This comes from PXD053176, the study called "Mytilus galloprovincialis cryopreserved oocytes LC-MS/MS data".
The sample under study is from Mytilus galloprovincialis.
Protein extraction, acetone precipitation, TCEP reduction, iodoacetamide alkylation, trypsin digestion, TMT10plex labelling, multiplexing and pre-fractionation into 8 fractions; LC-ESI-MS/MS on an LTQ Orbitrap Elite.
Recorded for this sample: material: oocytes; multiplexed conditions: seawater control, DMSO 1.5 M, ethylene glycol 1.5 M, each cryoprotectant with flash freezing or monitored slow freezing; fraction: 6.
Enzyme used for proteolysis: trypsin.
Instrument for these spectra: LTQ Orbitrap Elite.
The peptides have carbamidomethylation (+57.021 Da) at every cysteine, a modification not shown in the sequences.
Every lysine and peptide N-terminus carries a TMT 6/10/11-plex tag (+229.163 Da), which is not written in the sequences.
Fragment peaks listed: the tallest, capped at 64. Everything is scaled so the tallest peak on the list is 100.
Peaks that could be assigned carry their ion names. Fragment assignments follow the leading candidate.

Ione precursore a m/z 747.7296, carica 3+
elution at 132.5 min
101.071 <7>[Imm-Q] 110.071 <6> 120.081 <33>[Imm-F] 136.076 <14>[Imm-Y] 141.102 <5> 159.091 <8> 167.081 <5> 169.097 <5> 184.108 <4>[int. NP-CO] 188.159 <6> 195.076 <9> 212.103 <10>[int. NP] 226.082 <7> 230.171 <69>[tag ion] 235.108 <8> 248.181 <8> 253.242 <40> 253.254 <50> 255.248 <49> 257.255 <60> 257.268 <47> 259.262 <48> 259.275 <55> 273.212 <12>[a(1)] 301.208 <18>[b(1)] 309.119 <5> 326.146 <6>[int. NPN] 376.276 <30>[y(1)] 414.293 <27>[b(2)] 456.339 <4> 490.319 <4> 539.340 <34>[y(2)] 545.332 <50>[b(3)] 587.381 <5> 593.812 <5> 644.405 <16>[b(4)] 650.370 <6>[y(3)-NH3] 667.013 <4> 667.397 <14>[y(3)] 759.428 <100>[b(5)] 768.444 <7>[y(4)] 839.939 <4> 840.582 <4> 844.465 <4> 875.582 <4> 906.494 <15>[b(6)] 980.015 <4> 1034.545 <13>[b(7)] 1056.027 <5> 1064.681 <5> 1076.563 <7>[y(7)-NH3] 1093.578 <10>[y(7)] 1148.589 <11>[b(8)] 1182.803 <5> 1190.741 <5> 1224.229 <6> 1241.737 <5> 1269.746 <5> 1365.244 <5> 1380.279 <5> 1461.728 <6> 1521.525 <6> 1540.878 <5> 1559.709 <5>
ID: ALMVDFQNPNNTQYK
Match confidence: 99%
Modified residues: only the fixed ones | Elemental formula: C94[13C]8H159N23[15N]2O29S | Share of listed intensity explained: 49% | Bonds covered: 12 of 14